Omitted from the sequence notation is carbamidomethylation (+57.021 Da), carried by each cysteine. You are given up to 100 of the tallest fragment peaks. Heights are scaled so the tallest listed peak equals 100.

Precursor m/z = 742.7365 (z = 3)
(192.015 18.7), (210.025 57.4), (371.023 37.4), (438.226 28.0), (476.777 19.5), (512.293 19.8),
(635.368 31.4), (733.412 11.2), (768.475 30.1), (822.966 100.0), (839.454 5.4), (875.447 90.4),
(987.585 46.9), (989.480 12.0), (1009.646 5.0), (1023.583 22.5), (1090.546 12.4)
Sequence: TPLKANVDLALTNPETSSVQK, probability 90%
Chemical formula: C96H164N26O34 | Precursor error: -1.2 ppm | Bond coverage: 6 of 20 | From protein: Acetyl-coenzyme A synthetase 1 (acsA1, Q88EH6) | Precursor neutral mass: 2225.188 Da
Fragment ions: 875.45 is y8; 438.23 is y8^2+; 1023.58 is b10; 512.29 is b10^2+; 476.78 is b9^2+; 1090.55 is y10; 989.48 is y9; 839.45 is b8

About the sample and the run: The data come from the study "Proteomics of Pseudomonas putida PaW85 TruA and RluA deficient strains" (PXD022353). Derived from Pseudomonas putida KT2440. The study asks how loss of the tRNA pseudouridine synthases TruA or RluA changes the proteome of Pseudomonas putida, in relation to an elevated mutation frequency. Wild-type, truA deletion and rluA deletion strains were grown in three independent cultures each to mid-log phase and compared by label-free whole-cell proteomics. Conditions of this sample: strain: PaW85 (KT2440 isogenic); material: whole cells; genotype: rluA deletion; medium: M9 glucose + casamino acids; time: mid-log phase. Proteolysis: trypsin. Tandem mass spectra were obtained on LTQ Orbitrap XL.